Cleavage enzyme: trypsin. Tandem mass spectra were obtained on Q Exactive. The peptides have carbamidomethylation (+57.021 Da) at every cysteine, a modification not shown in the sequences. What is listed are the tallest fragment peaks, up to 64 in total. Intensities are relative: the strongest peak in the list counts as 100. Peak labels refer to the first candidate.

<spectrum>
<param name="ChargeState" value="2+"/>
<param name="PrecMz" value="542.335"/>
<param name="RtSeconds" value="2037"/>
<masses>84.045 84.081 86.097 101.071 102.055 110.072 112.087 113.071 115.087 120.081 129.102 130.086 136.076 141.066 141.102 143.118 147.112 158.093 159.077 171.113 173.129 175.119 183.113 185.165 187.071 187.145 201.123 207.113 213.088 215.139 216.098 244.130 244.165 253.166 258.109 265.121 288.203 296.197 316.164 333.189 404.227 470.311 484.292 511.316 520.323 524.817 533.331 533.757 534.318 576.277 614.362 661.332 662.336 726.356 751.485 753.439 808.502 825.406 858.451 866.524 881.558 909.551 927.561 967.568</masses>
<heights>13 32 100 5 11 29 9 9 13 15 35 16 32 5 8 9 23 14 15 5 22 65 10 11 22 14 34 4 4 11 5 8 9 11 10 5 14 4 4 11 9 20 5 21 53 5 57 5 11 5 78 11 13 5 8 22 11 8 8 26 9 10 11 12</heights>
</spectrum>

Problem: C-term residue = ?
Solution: Arginine, R.

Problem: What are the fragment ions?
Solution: y1 +R = 175.119, y3 +GT = 333.189, y4 +A = 404.227, y6 +PI = 614.362, b2 +VT = 201.123, b4 +IR = 470.311, b7 +PIA = 751.485, b8 +G = 808.502, b9 +T = 909.551, y1-NH3 = 158.093, y3-NH3 = 316.164, y7-NH3 = 753.439, y8-NH3 = 866.524, y9-NH3 = 967.568, y9-NH3++ = 484.292, b2-H2O = 183.113, b3-H2O = 296.197, a2 = 173.129, a9 = 881.558, prec-H2O++ = 533.331, int. GT-H2O = 141.066, int. GT = 159.077, int. TI-CO = 187.145, int. TI = 215.139, imm. L/I = 86.097, imm. R-NH3 = 112.087

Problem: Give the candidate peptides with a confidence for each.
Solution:
- VTIRPIAGTR (99%)